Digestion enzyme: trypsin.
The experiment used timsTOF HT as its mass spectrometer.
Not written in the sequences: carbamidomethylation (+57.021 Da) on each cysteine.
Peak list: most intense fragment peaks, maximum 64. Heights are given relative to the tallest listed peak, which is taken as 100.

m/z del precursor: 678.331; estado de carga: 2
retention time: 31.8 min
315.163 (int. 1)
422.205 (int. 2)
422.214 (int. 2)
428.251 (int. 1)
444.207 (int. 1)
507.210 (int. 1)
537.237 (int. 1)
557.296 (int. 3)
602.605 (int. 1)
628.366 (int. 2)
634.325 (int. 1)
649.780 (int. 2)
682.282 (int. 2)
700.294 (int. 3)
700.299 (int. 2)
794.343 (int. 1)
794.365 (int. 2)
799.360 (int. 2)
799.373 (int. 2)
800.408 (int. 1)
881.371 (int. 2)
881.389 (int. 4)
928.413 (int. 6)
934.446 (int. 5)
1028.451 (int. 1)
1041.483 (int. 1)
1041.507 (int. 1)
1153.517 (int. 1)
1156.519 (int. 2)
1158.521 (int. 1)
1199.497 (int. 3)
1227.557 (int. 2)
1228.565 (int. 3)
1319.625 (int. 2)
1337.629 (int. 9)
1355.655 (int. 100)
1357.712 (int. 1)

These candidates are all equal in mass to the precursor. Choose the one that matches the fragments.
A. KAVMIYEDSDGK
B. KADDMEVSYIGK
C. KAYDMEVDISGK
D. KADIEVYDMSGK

Candidate D: KADIEVYDMSGK.

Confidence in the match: almost certain
Interpreted peaks:
m/z 1355.655: p
m/z 928.413: y8
m/z 934.446: b8
m/z 1228.565: y11 isotope
m/z 557.296: b5
m/z 422.205: y4
m/z 1227.557: y11
m/z 799.360: y7
m/z 1156.519: y10
m/z 700.299: y6
m/z 682.282: y6-H2O
m/z 315.163: b3
m/z 537.237: y5
m/z 428.251: b4
m/z 1041.483: y9